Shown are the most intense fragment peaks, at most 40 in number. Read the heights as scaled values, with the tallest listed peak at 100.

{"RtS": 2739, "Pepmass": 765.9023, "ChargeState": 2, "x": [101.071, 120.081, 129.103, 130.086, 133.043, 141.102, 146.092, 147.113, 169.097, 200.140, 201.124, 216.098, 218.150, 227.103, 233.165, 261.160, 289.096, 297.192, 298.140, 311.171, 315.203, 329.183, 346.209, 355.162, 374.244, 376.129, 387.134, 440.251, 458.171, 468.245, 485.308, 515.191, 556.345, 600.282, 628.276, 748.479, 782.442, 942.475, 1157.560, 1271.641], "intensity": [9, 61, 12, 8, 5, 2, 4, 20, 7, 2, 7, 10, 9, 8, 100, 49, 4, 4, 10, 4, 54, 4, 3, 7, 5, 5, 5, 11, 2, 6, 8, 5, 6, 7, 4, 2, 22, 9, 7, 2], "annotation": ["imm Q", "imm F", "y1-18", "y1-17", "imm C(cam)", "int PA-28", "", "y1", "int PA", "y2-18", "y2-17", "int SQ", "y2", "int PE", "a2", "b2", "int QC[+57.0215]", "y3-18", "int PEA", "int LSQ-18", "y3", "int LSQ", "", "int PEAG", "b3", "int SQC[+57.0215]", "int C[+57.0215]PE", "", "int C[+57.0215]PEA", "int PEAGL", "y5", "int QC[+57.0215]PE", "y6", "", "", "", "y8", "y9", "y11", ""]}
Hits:
1. FILSQC[+57.0215]PEAGLPAK, very high
Modifications: carbamidomethylation on C6
Elemental formula: C69H111N17O20S
Precursor mass error: -0.8 ppm
Bond coverage: 9 of 13
From protein: Epidermal growth factor receptor kinase substrate 8-like protein 3 (Eps8l3, Q91WL0)
Position in protein: 332-345
Species: Mus musculus
Observed mass: 1529.790 Da
Residues whose order the peaks leave open: F1-I2, S4-Q5, P7-E8, G10-L11

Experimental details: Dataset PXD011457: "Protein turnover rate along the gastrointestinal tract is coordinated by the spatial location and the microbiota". The sample is from Mus musculus. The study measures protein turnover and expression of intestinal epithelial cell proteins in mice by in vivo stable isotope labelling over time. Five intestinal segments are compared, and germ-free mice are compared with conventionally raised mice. Experimental condition: treatment: germ-free. Protease used: trypsin. Frag. method: HCD.